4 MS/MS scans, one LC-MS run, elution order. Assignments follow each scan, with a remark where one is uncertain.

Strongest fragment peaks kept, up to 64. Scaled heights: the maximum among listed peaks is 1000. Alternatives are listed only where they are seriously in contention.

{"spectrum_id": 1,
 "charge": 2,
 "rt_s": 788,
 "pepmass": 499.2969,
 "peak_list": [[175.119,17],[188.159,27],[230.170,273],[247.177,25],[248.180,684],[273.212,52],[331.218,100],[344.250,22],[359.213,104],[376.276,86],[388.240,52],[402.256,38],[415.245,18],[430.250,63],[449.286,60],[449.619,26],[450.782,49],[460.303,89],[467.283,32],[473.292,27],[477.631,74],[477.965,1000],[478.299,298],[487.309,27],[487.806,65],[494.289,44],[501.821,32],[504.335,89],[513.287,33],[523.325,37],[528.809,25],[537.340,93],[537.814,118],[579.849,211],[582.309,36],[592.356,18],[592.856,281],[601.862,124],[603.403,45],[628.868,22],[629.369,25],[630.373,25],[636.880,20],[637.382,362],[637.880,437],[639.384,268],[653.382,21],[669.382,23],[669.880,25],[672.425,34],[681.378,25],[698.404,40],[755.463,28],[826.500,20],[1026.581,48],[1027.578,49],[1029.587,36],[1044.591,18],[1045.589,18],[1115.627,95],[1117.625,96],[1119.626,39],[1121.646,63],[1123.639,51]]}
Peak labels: no assignments
Call: unknown

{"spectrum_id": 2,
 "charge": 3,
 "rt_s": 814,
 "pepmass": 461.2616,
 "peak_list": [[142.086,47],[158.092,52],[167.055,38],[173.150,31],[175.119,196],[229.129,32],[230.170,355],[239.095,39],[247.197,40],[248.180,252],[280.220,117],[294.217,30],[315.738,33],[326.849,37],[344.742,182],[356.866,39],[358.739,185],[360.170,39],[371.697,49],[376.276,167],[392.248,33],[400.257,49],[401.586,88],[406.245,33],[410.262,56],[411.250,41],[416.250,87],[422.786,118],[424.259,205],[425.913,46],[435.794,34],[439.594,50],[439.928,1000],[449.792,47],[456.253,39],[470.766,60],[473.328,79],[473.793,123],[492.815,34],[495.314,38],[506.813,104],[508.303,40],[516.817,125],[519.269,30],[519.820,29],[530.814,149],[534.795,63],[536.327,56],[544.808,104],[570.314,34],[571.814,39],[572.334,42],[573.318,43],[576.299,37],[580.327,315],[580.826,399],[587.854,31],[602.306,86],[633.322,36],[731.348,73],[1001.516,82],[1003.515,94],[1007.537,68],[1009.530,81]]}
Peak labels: 158.092: y1-NH3, 175.119: y1, 230.170: tag ion, 294.217: b1++, 358.739: b2++, 424.259: b3++, 439.928: precursor-CH4SO+++, 473.793: b4++, 530.814: b5++, 602.306: y5-CH4SO, 731.348: y6-CH4SO
Call: [TMT6plex]-K[TMT6plex]EMVNM[Oxidation]R
Confidence: 80%

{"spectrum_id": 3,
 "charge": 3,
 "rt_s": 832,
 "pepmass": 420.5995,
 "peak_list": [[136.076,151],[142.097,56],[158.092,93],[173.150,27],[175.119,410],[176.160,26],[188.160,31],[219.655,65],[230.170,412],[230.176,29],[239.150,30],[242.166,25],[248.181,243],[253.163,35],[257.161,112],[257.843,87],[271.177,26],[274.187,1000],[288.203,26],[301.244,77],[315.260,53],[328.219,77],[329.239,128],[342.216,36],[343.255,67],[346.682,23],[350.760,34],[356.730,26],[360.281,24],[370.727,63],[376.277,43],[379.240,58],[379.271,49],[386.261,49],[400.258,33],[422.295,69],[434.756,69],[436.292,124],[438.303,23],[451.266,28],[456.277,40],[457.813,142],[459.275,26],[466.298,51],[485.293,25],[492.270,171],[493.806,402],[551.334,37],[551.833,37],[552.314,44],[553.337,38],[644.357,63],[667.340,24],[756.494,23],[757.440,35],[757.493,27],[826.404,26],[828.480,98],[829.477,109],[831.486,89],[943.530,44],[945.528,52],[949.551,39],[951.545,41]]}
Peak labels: 158.092: y1-NH3, 175.119: y1, 230.170: tag ion, 257.161: y2-NH3, 274.187: y2, 315.260: a1, 343.255: b1, 350.760: b2++, 379.271: b3++, 436.292: b4++, 459.275: y6++, 485.293: b5-NH3++, 493.806: b5++, 644.357: int. K[TMT6plex]GND
Call: [TMT6plex]-LK[TMT6plex]GNDVR
Confidence: 85%

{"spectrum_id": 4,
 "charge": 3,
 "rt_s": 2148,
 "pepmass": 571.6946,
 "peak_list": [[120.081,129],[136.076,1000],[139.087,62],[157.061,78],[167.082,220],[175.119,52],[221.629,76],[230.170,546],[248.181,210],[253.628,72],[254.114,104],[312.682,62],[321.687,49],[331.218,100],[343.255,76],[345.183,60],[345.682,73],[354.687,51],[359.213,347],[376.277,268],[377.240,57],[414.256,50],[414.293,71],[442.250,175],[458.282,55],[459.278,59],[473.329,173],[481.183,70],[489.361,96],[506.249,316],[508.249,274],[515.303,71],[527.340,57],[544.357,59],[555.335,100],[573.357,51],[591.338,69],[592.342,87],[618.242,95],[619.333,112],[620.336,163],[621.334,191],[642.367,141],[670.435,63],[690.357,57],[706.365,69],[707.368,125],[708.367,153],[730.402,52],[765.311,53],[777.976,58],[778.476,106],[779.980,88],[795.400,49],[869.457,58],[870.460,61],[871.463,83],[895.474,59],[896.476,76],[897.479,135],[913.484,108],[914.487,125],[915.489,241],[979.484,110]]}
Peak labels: 230.170: tag ion, 343.255: b1, 376.277: y1, 414.293: b2, 489.361: y2, 544.357: y7++
Call: [TMT6plex]-LAPDRESLLLK[TMT6plex]
Confidence: 70%

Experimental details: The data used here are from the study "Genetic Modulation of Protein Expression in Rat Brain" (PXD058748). Sample from Rattus norvegicus. Experimental condition: material: whole brain. Proteins were subjected to digestion with trypsin. Acquisition: HCD on Orbitrap Fusion.